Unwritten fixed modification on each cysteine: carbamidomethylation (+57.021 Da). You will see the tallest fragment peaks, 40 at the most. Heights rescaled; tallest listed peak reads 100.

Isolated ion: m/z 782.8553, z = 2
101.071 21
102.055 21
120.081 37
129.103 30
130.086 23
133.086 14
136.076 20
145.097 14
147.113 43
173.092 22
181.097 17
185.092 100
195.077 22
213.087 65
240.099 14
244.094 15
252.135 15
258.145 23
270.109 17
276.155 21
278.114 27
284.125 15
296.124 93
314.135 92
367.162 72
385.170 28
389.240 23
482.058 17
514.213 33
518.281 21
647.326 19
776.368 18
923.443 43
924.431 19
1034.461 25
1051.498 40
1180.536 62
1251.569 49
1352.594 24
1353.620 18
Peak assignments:
mz,ion
101.071,immonium Q
102.055,immonium E
120.081,immonium F
129.103,y1-18
130.086,y1-17
145.097,internal-TA-28
147.113,y1
173.092,internal-TA
185.092,a2
195.077,b2-18
213.087,b2
258.145,y2-18
276.155,y2
296.124,b3-18
314.135,b3
367.162,b4-18
385.170,b4
389.240,y3
514.213,b5
518.281,y4
647.326,y5
776.368,y6
923.443,y7
1034.461,y8-17
1051.498,y8
1180.536,y9
1251.569,y10
Shortlist:
- DPTAEQFQ[Deamidated]EELEK (99%)
Modifications: deamidation on Q8 | Precursor mass error: +1.3 ppm | Cleavages seen: 11 of 12 | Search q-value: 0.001 | Source protein: Caspase-14 (CASP14, P31944) | Protein positions: 55-67 | Precursor neutral mass: 1563.696 Da

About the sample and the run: Sample species: Homo sapiens. Sample conditions: material: skin stratum corneum (tape strip); clinical group: normal skin. Protein cleavage by trypsin. The instrument was Q Exactive, and the fragmentation method was HCD.